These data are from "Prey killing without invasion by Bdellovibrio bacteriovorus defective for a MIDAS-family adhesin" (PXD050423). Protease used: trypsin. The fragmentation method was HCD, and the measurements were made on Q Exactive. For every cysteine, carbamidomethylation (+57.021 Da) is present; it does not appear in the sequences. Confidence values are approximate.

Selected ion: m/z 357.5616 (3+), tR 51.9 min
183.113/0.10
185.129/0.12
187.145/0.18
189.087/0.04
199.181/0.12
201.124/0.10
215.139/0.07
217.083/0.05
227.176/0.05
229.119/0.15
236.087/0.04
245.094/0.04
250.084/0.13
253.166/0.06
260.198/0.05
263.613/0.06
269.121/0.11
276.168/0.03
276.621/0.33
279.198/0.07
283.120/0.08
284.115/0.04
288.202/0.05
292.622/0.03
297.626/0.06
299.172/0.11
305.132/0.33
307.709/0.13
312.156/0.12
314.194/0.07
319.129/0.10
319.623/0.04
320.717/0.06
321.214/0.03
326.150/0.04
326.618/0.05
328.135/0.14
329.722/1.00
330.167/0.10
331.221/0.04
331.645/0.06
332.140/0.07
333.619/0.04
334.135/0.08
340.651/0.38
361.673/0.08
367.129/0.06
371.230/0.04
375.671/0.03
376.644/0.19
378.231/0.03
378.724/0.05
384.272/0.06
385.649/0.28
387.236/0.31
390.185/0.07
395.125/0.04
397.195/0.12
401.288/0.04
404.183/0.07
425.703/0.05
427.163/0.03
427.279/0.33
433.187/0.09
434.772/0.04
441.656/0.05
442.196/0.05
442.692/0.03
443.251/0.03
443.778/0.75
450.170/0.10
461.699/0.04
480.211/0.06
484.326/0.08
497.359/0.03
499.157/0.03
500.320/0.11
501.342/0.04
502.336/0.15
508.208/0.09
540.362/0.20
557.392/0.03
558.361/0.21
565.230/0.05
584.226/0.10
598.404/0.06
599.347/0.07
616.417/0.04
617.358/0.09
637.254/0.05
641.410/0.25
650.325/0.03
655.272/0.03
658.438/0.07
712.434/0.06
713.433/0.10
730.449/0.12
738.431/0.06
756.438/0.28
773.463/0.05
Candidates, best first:
#1 ALLDTLLRR - near certain
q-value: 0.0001
Precursor neutral mass: 1069.663 Da
Explained peaks:
b2	185.129
y4 2+	279.198
internal-LDT-H2O	312.156
y2-NH3	314.194
y5-H2O 2+	320.717
y5 2+	329.722
internal-LDT	330.167
y2	331.221
y6-H2O 2+	378.231
y6-NH3 2+	378.724
y6 2+	387.236
y3-NH3	427.279
y7-H2O 2+	434.772
internal-LLDT	443.251
y7 2+	443.778
internal-TLLR	484.326
y8 2+	500.320
y4-NH3	540.362
y4	557.392
y5-NH3	641.410
y5	658.438
y6-NH3	756.438
y6	773.463